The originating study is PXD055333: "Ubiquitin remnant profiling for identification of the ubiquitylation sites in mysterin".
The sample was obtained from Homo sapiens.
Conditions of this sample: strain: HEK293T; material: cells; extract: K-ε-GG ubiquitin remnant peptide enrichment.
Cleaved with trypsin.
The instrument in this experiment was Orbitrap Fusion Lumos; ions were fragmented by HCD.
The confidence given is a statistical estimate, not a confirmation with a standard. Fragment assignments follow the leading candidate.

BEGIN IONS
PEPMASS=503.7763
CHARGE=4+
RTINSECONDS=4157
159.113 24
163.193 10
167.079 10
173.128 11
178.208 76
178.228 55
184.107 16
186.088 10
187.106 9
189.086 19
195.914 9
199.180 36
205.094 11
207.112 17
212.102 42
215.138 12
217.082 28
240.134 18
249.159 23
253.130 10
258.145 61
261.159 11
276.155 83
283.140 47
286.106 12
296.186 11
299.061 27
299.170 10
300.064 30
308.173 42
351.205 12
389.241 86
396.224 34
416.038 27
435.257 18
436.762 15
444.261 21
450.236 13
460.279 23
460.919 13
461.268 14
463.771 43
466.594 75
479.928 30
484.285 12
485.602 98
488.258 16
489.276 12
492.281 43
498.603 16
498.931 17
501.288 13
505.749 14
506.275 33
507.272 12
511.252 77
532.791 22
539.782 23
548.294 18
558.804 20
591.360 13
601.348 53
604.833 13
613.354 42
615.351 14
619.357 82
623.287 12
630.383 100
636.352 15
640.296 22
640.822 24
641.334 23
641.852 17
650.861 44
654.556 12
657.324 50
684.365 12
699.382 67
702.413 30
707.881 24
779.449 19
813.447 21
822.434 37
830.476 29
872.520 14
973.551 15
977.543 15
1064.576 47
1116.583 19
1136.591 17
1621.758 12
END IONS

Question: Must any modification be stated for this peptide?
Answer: Yes: a diglycine remnant of ubiquitin on K13.

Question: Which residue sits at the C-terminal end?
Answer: Lysine, symbol K.

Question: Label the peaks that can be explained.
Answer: 389.241 (y3), 276.155 (y2), 619.357 (b6), 258.145 (y2-H2O), 601.348 (b6-H2O), 1064.576 (y8), 308.173 (b3), 506.275 (b5), 702.413 (y5), 830.476 (y6), 640.822 (y10 2+), 460.279 (y4), 532.791 (y8 2+), 813.447 (y6-NH3), 488.258 (b5-H2O), 977.543 (y7), 591.360 (a6), 489.276 (y7 2+)

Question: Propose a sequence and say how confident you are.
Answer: GIHPTIISESFQK(+114.04)ALEK, confident